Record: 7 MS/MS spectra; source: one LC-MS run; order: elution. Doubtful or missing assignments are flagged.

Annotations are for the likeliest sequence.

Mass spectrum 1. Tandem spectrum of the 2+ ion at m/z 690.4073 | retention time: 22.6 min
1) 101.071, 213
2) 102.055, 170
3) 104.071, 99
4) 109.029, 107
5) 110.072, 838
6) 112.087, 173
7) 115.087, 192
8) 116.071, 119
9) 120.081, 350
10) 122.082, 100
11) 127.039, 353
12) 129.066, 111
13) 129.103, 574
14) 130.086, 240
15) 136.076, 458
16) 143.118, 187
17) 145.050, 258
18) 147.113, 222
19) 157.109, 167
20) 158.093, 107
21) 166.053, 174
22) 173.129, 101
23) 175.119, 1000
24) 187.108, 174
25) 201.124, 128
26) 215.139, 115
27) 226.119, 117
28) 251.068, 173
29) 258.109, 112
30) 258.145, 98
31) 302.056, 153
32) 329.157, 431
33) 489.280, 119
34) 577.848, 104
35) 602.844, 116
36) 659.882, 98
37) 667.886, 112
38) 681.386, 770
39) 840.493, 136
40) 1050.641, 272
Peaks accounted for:
| m/z | ion |
|---|---|
| 175.12 | y1 +R |
| 1050.64 | y9 |
| 329.16 | b3 +RGD |
| 840.49 | b8 |
| 489.28 | b9++ +H |
| 602.84 | b11++ +VQ |
| 157.11 | y1-H2O |
| 158.09 | y1-NH3 |
| 681.39 | prec-NH3++ |
| 101.07 | imm Q |
| 110.07 | imm H |
| 112.09 | imm R-NH3 |
Best candidate: RGDTVVVLHVQR with an M+1 precursor
Confidence: tentative

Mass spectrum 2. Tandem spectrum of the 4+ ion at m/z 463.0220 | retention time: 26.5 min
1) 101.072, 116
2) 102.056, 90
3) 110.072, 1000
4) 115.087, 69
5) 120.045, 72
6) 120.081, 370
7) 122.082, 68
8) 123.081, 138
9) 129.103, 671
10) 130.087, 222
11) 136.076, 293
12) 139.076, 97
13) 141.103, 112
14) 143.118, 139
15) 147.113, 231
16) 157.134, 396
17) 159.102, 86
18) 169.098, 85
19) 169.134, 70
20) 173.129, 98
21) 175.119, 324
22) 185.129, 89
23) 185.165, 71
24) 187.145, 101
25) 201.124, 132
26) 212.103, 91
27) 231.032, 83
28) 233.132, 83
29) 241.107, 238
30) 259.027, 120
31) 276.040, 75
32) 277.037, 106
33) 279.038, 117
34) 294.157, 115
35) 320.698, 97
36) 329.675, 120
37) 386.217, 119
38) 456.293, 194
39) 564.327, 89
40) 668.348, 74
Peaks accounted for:
| m/z | ion |
|---|---|
| 147.11 | y1 +K |
| 668.35 | y5 |
| 185.13 | b2 +AI |
| 386.22 | b7++ |
| 129.10 | y1-H2O |
| 130.09 | y1-NH3 |
| 157.13 | a2 |
| 101.07 | imm Q |
| 110.07 | imm H |
Best candidate: AIHNVVHAIILHQQQK
Confidence: fair

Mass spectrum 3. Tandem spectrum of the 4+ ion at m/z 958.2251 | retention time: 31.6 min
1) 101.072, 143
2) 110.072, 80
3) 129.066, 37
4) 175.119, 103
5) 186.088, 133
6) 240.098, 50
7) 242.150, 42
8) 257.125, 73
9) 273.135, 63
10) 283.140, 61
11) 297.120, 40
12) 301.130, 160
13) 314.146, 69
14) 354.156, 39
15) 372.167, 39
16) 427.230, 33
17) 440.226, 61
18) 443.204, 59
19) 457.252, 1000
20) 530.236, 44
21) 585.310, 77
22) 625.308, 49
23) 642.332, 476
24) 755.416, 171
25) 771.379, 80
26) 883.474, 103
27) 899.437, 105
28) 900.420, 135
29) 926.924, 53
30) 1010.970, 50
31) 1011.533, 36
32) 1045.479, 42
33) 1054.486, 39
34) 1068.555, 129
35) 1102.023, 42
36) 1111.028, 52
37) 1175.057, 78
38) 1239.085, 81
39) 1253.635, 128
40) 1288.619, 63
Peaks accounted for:
| m/z | ion |
|---|---|
| 175.12 | y1 +R |
| 457.25 | y4 +PGQ |
| 585.31 | y5 +Q |
| 642.33 | y6 +G |
| 755.42 | y7 +I |
| 883.47 | y8 +Q |
| 1011.53 | y9 +Q |
| 1068.56 | y10 +G |
| 1253.64 | y12 +GQ |
| 301.13 | b2 +HY |
| 372.17 | b3 +A |
| 443.20 | b4 +A |
| 530.24 | b5 +S |
| 771.38 | b7 +LQ |
| 900.42 | b8 +Q[Deamidated] |
| 926.92 | b17++ |
| 1010.97 | b19++ +PA |
| 1111.03 | b21++ +SL |
| 1175.06 | b22++ +Q |
| 1239.09 | b23++ +Q |
| 1288.62 | b24++ +V |
| 440.23 | y4-NH3 |
| 354.16 | b3-H2O |
| 625.31 | b6-H2O |
| 1045.48 | b20-H2O++ |
| 1102.02 | b21-H2O++ |
| 273.14 | a2 |
| 186.09 | internal GQ |
| 242.15 | internal LQ |
| 257.13 | internal QQ |
| 283.14 | internal PGQ |
| 314.15 | internal QGQ |
| 427.23 | internal GQQI |
| 101.07 | imm Q |
| 110.07 | imm H |
Best candidate: HYAASLQQ[Deamidated]PGQGQQGHYPASLQQVGQGQQIGQPGQR with an M+1 precursor
Confidence: good
Bond coverage: 20 of 35

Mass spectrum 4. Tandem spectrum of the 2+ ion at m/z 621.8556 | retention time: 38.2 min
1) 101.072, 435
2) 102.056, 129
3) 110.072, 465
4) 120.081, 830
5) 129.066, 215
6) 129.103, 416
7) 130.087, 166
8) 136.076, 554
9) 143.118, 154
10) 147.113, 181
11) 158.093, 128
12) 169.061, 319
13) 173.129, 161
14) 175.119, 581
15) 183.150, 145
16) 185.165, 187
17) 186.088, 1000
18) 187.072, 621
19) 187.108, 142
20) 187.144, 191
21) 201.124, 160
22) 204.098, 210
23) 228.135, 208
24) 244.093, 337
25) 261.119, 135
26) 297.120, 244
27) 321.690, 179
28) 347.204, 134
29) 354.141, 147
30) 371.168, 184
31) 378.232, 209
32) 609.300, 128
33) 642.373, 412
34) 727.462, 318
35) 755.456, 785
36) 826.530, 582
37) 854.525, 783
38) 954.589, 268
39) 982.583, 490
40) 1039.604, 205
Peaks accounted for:
| m/z | ion |
|---|---|
| 204.10 | y2 +QG |
| 261.12 | y3 +G |
| 642.37 | b5 |
| 321.69 | b5++ |
| 755.46 | b6 +L |
| 378.23 | b6++ |
| 854.53 | b7 +V |
| 982.58 | b8 +Q |
| 1039.60 | b9 +G |
| 186.09 | y2-H2O |
| 187.07 | y2-NH3 |
| 244.09 | y3-NH3 |
| 371.17 | y4-H2O |
| 727.46 | a6 |
| 826.53 | a7 |
| 954.59 | a8 |
| 101.07 | imm Q |
| 120.08 | imm F |
Best candidate: RPLFQLVQGQG
Confidence: firm
Bond coverage: 5 of 10; Specificity: one end was not made by the enzyme

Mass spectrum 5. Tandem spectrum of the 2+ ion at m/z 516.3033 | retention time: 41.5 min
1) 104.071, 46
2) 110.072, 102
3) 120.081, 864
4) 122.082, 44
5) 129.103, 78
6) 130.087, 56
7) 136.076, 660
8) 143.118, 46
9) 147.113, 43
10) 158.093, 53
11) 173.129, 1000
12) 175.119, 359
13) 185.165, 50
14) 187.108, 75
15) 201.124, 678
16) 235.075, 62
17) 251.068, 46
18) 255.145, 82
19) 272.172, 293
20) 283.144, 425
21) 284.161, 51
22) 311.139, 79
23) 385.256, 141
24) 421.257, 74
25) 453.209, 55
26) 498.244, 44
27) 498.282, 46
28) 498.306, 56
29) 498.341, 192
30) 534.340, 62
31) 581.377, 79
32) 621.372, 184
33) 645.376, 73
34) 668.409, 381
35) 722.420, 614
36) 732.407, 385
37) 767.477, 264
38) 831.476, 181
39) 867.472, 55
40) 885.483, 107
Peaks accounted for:
| m/z | ion |
|---|---|
| 175.12 | y1 +R |
| 272.17 | y2 +P |
| 385.26 | y3 +L |
| 498.34 | y4 +I |
| 645.38 | y5 +M[Oxidation] |
| 732.41 | y6 +S |
| 831.48 | y7 +V |
| 201.12 | b2 +SL |
| 158.09 | y1-NH3 |
| 255.15 | y2-NH3 |
| 581.38 | y5-CH4SO |
| 668.41 | y6-CH4SO |
| 767.48 | y7-CH4SO |
| 173.13 | a2 |
| 187.11 | internal VS |
| 235.08 | internal SM[Oxidation] |
Best candidate: SLVSM[Oxidation]ILPR
Confidence: firm
Bond coverage: 7 of 8; Specificity: one end was not made by the enzyme

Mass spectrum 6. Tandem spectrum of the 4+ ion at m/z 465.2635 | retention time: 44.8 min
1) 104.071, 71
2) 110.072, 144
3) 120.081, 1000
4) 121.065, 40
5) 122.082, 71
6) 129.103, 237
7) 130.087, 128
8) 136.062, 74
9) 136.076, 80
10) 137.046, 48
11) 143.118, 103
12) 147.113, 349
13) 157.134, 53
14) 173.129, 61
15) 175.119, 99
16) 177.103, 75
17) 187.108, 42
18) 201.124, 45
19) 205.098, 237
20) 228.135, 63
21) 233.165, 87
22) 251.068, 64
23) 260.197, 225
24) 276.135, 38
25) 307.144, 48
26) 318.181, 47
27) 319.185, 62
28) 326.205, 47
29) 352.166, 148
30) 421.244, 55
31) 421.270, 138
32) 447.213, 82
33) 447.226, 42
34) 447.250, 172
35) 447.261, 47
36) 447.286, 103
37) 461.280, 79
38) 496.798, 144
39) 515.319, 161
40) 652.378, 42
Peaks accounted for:
| m/z | ion |
|---|---|
| 147.11 | y1 +K |
| 515.32 | y4 +PK[Methyl]E |
| 652.38 | y5 +H |
| 461.28 | y8++ +GVL |
| 496.80 | y9++ +A |
| 276.14 | b2 +FQ |
| 129.10 | y1-H2O |
| 130.09 | y1-NH3 |
| 201.12 | y3-NH3++ |
| 318.18 | y5-NH3++ |
| 177.10 | internal GF-CO |
| 187.11 | internal VS |
| 205.10 | internal GF |
| 228.14 | internal VAG |
| 110.07 | imm H |
| 120.08 | imm F |
Best candidate: FQTVSGFVAGVLHPK[Methyl]EK
Confidence: speculative

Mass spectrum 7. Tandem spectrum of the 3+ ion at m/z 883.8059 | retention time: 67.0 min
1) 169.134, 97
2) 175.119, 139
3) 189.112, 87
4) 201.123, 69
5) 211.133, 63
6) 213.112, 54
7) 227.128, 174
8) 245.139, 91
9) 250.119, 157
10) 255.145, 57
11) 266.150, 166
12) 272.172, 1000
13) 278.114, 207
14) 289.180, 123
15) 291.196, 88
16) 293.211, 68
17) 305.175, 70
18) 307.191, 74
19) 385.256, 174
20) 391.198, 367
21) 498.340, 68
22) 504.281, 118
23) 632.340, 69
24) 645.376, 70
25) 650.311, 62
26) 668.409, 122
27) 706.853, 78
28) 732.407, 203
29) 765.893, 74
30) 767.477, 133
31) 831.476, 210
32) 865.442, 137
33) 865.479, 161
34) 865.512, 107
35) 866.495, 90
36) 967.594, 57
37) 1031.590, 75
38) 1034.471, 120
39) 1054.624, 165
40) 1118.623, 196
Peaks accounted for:
| m/z | ion |
|---|---|
| 175.12 | y1 +R |
| 272.17 | y2 +P |
| 385.26 | y3 +L |
| 498.34 | y4 +I |
| 645.38 | y5 +M[Oxidation] |
| 732.41 | y6 +S |
| 831.48 | y7 +V |
| 1031.59 | y9 +SL |
| 1118.62 | y10 +S |
| 278.11 | b2 +NY |
| 391.20 | b3 +L |
| 504.28 | b4 +L |
| 632.34 | b5 +Q |
| 1034.47 | b8 +QC[Carbamidomethyl]N |
| 255.15 | y2-NH3 |
| 668.41 | y6-CH4SO |
| 767.48 | y7-CH4SO |
| 967.59 | y9-CH4SO |
| 1054.62 | y10-CH4SO |
| 250.12 | a2 |
| 201.12 | internal SL |
Best candidate: NYLLQQC[Carbamidomethyl]NPVSLVSSLVSM[Oxidation]ILPR with an M+2 precursor
Confidence: speculative
Lower-ranked matches: NYLLQQC[Carbamidomethyl]N[Deamidated]PVSLVSSLVSM[Oxidation]ILPR with an M+1 precursor (speculative); NYLLQQC[Carbamidomethyl]DPVSLVSSLVSM[Oxidation]ILPR with an M+1 precursor (speculative); NYLLQQ[Deamidated]C[Carbamidomethyl]NPVSLVSSLVSM[Oxidation]ILPR with an M+1 precursor (speculative)

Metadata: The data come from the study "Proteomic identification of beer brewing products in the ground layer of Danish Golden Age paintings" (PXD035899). Sample conditions: material: painting ground layer (canvas). Protein digestion was performed with trypsin. Note that the data were acquired on Q Exactive HF with HCD fragmentation.